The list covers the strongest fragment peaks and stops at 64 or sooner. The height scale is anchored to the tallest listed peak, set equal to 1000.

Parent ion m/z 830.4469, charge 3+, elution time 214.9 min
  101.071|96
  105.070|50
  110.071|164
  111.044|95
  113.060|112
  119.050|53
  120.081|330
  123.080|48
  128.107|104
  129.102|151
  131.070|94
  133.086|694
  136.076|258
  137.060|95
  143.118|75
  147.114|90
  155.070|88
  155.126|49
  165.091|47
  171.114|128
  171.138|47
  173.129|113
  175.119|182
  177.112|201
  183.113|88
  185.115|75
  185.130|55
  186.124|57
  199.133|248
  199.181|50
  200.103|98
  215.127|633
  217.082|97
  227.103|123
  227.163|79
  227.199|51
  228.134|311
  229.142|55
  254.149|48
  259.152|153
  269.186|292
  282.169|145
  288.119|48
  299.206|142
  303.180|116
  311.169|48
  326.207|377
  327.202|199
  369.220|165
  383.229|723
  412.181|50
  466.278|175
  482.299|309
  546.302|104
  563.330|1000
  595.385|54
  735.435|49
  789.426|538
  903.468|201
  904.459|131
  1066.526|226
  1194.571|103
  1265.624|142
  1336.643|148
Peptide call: [Acetyl]-ILGGVISAISEAAAQYNPEPPPPR
P(correct): 0.99
PTMs: acetylation on the N-terminus
Formula: C112H177N29O35
Calculated mass: 2488.2962 Da
Precursor mass error: +9.1 ppm
Matched intensity: 59%
Order not shown by the fragments: I1-L2, A8-A13, A14-Q15, P18-E19
Assigned peaks:
y1	175.119
y3	369.220
y3++	185.115
y4	466.278
y5	563.330
y5++	282.169
y7	789.426
y8	903.468
y9	1066.526
y11	1265.624
y17++	904.459
b2	269.186
b3	326.207
b4	383.229
b5	482.299
b6	595.385
y5-NH3	546.302
b8-H2O	735.435
a1	128.107
internal-LG-CO	143.118
internal-LG	171.114
internal-AI	185.130
internal-AQ	200.103
internal-SE	217.082
internal-PE	227.103
internal-LGG	228.134
internal-SEA	288.119
internal-LGGV	327.202
imm(Q)	101.071
imm(Y)	136.076

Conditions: The sample was taken from Homo sapiens. Recorded for this sample: material: breast tumour tissue (FFPE) spiked with super-SILAC mix. Digestion: trypsin. Fragmentation | HCD.